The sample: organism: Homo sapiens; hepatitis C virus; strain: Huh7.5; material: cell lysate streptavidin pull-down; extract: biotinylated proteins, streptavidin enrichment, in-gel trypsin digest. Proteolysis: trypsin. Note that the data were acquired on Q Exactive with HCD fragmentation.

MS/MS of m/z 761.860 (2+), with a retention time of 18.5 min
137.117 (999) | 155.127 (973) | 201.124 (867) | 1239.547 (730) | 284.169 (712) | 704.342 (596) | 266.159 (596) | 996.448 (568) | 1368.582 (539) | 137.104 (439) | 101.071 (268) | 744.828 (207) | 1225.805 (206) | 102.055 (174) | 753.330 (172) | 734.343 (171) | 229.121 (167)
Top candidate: DLQTR[Label:13C(6)15N(4)]DEQNEEK[Label:13C(6)15N(2)], 0.85
Mods: a heavy SILAC label on R5 and a heavy SILAC label on K12; Molecular formula: C47[13C]12H97N13[15N]6O27; Bond coverage: 5 of 11; Order not fixed by the main ion series: Q3-Q8, N9-E10
Assignments: {"101.071": "immonium Q", "102.055": "immonium E", "137.117": "y1-H2O", "155.127": "y1", "201.124": "a2", "229.121": "b2", "266.159": "y2-H2O", "284.169": "y2", "704.342": "y11++", "996.448": "b8", "1239.547": "b10", "1368.582": "b11"}